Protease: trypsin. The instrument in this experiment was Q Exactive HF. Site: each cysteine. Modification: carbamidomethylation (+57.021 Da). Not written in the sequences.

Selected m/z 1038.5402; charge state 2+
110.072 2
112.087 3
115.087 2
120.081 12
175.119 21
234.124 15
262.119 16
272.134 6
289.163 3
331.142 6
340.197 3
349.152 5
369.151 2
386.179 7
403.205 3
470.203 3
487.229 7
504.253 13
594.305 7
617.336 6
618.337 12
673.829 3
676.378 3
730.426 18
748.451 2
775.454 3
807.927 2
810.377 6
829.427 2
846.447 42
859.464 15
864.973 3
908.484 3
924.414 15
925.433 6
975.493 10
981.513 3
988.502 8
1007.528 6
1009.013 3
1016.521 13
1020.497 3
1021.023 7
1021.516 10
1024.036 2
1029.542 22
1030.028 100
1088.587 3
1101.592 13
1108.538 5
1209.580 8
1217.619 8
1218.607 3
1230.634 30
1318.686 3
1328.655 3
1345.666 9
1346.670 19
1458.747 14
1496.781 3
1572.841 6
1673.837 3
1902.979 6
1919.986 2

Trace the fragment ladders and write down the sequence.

Since the precursor at m/z 1038.5402 has charge 2+, its neutral mass is 2075.066 Da.

y series, reading in from the C-terminus, initial value water plus a proton (19.018):
y1 175.119: +156.101 = R
y2 289.163: +114.044 = N
y3 403.205: +114.042 = N
y4 504.253: +101.048 = T
y5 617.336: +113.083 = L/I
y6 730.426: +113.090 = L/I
y7 859.464: +129.038 = E
y8 988.502: +129.038 = E
y9 1101.592: +113.090 = L/I
y10 1230.634: +129.042 = E
y11 1345.666: +115.032 = D
y12 1458.747: +113.081 = L/I
Going from the last y ion to the whole peptide (MH+): 617.33 = a gap, left open

b ions, from the N-terminus, starting at a proton (1.007):
b2 262.119: +261.112 = a gap that may be F + N (this step gives no order)
b3 349.152: +87.033 = S
b5 618.337: +269.185 = a gap that may be L/I + R (this step gives no order)
b7 846.447: +228.110 = a gap that may be D + L/I, or E + V, or M + P (this step gives no order)
b8 975.493: +129.046 = E
b9 1088.587: +113.094 = L/I
b10 1217.619: +129.032 = E
b11 1346.670: +129.051 = E
b13 1572.841: +226.171 = tentatively L/I + L/I

Putting the steps together: <261.112>S<269.185>LDELEELLTNNR. This is not a full sequence. Mass does not tell L from I, so L stands for either.

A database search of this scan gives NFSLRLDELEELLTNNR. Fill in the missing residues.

Gap 261.112 -> NF (261.111)
Gap 269.185 -> LR (269.185)
The whole peptide comes to 2075.065 Da, against 2075.066 measured.

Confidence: 99%
Peak annotations:
ion	m/z
p-NH3²⁺	1030.028
b(7)	846.447
y(10)	1230.634
p-H2O²⁺	1029.542
y(1)	175.119
b(11)	1346.670
y(6)	730.426
b(2)	262.119
a(2)	234.124
y(7)	859.464
y(12)	1458.747
y(9)	1101.592
y(4)	504.253
imm F	120.081
b(5)	618.337
b(8)	975.493
y(11)	1345.666
y(8)	988.502
b(10)	1217.619
y(3)-NH3	386.179
y(4)-NH3	487.229
b(3)-H2O	331.142
y(2)-NH3	272.134
y(5)	617.336
b(13)	1572.841
b(3)	349.152
y(2)	289.163
y(3)	403.205
b(11)²⁺	673.829
b(9)	1088.587
imm R-NH3	112.087
b(11)-H2O	1328.655
y(16)²⁺	981.513
y(13)²⁺	807.927
b(7)-NH3	829.427
Probable second peptide in the scan: AALPSHVVTMLDNFPTNLHPMSQLSAAVTALNSESNFAR (4+, m/z 1038.77): b(7) 676.378, y(7) 810.377, y(8) 924.414, y(10) 1108.538, y(11) 1209.580